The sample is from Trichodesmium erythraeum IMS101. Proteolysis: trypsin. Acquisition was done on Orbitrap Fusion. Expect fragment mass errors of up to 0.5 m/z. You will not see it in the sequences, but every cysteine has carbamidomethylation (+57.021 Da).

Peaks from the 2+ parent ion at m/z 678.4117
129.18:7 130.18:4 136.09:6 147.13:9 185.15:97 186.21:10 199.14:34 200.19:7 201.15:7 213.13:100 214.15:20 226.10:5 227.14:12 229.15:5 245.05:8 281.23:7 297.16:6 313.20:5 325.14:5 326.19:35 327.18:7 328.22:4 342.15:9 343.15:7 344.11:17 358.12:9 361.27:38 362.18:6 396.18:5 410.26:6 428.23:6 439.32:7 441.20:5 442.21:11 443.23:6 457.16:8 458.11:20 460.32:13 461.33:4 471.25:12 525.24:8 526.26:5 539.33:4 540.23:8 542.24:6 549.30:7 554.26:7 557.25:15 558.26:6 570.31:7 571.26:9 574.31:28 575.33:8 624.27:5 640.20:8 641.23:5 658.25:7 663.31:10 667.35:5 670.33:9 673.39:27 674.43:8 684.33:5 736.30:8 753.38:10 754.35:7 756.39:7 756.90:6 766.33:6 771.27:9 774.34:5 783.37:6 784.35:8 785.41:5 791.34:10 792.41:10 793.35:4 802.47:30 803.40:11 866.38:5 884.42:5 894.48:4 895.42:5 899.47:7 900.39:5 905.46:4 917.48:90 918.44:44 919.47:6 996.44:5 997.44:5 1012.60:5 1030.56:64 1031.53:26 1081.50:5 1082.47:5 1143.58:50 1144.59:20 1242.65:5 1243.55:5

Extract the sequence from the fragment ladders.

The precursor ion (m/z 678.4117, charge 2+) has a neutral mass of 1354.809 Da.

The y-ion series, read from the C-terminus, with a start of 19.018 (water plus a proton):
y1 147.13: +128.11 = K/Q
y3 361.27: +214.14 = a gap (could be D + V, or L/I + T, in either order)
y4 460.32: +99.05 = V
y5 574.31: +113.99 = N
y6 673.39: +99.08 = V
y7 802.47: +129.08 = E
y8 917.48: +115.01 = D
y9 1030.56: +113.08 = L/I
y10 1143.58: +113.02 = L/I
y11 1242.65: +99.07 = V
Delta (MH+ - last y): 113.17 = L/I

b ladder, starting at 1.007 for a proton, read from the N-terminus:
b2 213.13: +212.12 = a gap (could be D + P, or L/I + V, in either order)
b3 326.19: +113.06 = L/I
b4 439.32: +113.13 = L/I
b5 554.26: +114.94 = D

Partial sequence: LVLLDEVNV[gap 214.14](K/Q). Leu and Ile weigh the same, so both are written L.

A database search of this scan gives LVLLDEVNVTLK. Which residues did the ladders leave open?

214.14 = TL (calculated 214.132)
The whole peptide comes to 1354.807 Da, against 1354.809 measured.

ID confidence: 99%
Ions assigned:
| m/z | ion |
|---|---|
| 147.13 | y_1 +K |
| 361.27 | y_3 +TL |
| 460.32 | y_4 +V |
| 574.31 | y_5 +N |
| 673.39 | y_6 +V |
| 802.47 | y_7 +E |
| 917.48 | y_8 +D |
| 1030.56 | y_9 +L |
| 1143.58 | y_10 +L |
| 1242.65 | y_11 +V |
| 213.13 | b_2 +LV |
| 326.19 | b_3 +L |
| 439.32 | b_4 +L |
| 554.26 | b_5 +D |
| 129.18 | y_1-H2O |
| 344.11 | y_3-NH3 |
| 442.21 | y_4-H2O |
| 557.25 | y_5-NH3 |
| 784.35 | y_7-H2O |
| 899.47 | y_8-H2O |
| 1012.60 | y_9-H2O |
| 185.15 | a_2 |
| 362.18 | y_3 13C |
| 461.33 | y_4 13C |
| 558.26 | y_5-NH3 13C |
| 575.33 | y_5 13C |
| 674.43 | y_6 13C |
| 803.40 | y_7 13C |
| 918.44 | y_8 13C |
| 1031.53 | y_9 13C |
| 1144.59 | y_10 13C |
| 1243.55 | y_11 13C |